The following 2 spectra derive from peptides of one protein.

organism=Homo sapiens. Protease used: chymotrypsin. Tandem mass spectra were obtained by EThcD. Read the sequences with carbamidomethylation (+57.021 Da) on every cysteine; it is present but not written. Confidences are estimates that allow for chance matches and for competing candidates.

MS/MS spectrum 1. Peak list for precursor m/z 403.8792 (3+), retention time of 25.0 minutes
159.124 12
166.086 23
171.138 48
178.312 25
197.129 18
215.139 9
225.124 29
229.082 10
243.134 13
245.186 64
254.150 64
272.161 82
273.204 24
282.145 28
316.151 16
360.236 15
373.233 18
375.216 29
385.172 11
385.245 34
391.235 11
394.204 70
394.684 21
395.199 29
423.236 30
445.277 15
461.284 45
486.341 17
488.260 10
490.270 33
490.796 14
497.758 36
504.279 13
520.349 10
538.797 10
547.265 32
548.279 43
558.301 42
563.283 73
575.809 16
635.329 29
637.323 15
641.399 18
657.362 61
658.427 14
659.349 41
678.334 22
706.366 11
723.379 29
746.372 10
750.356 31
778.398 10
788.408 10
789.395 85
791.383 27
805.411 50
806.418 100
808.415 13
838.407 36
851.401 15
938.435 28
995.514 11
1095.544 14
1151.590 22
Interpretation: VRSTDFDRTL
Confidence: 99%
Not ruled out: none close
Peak labels:
m/z 504.279: y(4)+
m/z 373.233: z(3)+ +RTL
m/z 488.260: z(4)+ +D
m/z 635.329: z(5)+ +F
m/z 750.356: z(6)+ +D
m/z 851.401: z(7)+ +T
m/z 938.435: z(8)+ +S
m/z 273.204: c(2)+ +VR
m/z 360.236: c(3)+ +S
m/z 461.284: c(4)+ +T
m/z 723.379: c(6)+ +DF
m/z 838.407: c(7)+ +D
m/z 497.758: c(8)++ +R
m/z 548.279: c(9)++ +T
m/z 215.139: y(2)-H2O+
m/z 547.265: y(9)-NH3++
m/z 1095.544: z(9)+H+

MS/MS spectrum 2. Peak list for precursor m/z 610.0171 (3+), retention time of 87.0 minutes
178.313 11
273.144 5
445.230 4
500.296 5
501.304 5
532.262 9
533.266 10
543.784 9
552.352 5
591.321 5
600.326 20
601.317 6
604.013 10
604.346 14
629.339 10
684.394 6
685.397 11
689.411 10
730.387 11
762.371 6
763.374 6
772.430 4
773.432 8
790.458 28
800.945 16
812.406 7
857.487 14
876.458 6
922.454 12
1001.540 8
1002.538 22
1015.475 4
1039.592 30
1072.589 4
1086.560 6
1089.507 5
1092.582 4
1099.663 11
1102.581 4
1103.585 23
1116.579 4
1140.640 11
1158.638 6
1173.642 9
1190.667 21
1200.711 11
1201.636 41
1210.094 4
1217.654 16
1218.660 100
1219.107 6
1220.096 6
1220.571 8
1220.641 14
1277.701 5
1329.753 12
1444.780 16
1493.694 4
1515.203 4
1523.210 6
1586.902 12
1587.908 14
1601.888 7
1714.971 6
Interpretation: QPIPVHTVPITEDRLL
Confidence: 99%
Not ruled out: none close
Peak labels:
m/z 500.296: z(4)+
m/z 629.339: z(5)+ +E
m/z 730.387: z(6)+ +T
m/z 1039.592: z(9)+ +VPI
m/z 1140.640: z(10)+ +T
m/z 1277.701: z(11)+ +H
m/z 1586.902: z(14)+ +IPV
m/z 773.432: b(7)+
m/z 552.352: c(5)+
m/z 689.411: c(6)+ +H
m/z 790.458: c(7)+ +T
m/z 1099.663: c(10)+ +VPI
m/z 1200.711: c(11)+ +T
m/z 1329.753: c(12)+ +E
m/z 1444.780: c(13)+ +D
m/z 800.945: c(14)++ +R
m/z 857.487: c(15)++ +L
m/z 501.304: z(4)+H+
m/z 1587.908: z(14)+H+
m/z 604.013: p-H2O+++
m/z 604.346: p-NH3+++

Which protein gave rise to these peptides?
Lysosomal acid phosphatase (ACP2, P11117).

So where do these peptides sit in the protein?
VRSTDFDRTL (102-111), QPIPVHTVPITEDRLL (137-152).

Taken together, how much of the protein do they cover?
The covered part amounts to 26 of 423 residues (6%).